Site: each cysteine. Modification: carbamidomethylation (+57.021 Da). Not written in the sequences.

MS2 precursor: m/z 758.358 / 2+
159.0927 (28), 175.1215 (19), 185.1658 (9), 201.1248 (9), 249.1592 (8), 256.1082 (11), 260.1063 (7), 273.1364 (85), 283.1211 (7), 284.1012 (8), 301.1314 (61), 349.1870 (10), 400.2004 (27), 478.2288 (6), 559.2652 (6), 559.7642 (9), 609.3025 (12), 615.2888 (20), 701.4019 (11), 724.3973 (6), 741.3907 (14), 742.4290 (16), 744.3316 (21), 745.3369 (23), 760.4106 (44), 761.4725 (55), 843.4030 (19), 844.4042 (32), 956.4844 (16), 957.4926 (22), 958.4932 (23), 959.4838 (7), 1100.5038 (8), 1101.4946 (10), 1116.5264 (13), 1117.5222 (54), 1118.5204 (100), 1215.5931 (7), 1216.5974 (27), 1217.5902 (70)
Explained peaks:
175.1215  y1
349.1870  y3
478.2288  y4
615.2888  y5
744.3316  y6
843.4030  y7
956.4844  y8
1116.5264  y9
1215.5931  y10
301.1314  b2
400.2004  b3
283.1211  b2-H2O
284.1012  b2-NH3
273.1364  a2
159.0927  immonium W
ID: NWVCLVEHESSR
Match probability: 0.99
Calculated monoisotopic mass: 1514.6936 Da
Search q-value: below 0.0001
From protein: Lysozyme (P48816)
Location: 42-53
Stretches of unproven order: N1-W2

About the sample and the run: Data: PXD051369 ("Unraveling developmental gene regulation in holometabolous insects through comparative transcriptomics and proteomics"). Sample source (organism): Bombyx mori. Sample details: material: whole animal; time: egg, freshly laid (white); stage: egg. Proteins were digested with trypsin. Setup: Orbitrap Exploris 480, HCD.